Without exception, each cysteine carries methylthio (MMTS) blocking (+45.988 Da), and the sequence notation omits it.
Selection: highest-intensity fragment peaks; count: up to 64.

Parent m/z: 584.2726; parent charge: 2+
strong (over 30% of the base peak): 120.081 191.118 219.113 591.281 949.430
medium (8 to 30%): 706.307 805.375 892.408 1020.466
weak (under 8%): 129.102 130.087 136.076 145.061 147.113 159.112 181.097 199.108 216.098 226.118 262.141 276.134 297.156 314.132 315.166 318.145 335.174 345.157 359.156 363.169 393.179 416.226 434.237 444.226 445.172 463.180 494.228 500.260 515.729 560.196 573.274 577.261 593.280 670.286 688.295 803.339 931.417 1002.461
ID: FAGSVDPTMDK - 99%
Modified residues: none; Molecular formula: C50H78N12O18S; Theoretical neutral mass: 1166.5278 Da; Precursor error: +2.5 ppm; Matched intensity: 95%; Cleavages seen: 10 of 10; Source protein: Argininosuccinate lyase (Asl, P20673); Taxon: Rattus norvegicus; Observed mass: 1166.531 Da; Residues whose order the peaks leave open: none
Labelled peaks: y1 (147.113); y2 (262.141); y3 (393.179); y4 (494.228); y5 (591.281); y6 (706.307); y7 (805.375); y8 (892.408); y9 (949.430); y10 (1020.466); b2 (219.113); b3 (276.134); b4 (363.169); b6 (577.261); y1-H2O (129.102); y1-NH3 (130.087); y5-H2O (573.274); y6-H2O (688.295); y9-H2O (931.417); y10-H2O (1002.461); b4-H2O (345.157); b5-H2O (444.226); a2 (191.118); a4 (335.174); internal-GS (145.061); internal-PT-H2O (181.097); internal-PT (199.108); internal-AGS (216.098); internal-DPT (314.132); internal-AGSV (315.166); internal-GSVD (359.156); internal-DPTM (445.172); immonium F (120.081)

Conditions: This one is from Rattus norvegicus. Experimental condition: strain: BXH6 recombinant inbred; material: liver; genotype: Tuft1 nonsense mutant. Digest: trypsin. The instrument in this experiment was Orbitrap Exploris 480; ions were fragmented by HCD.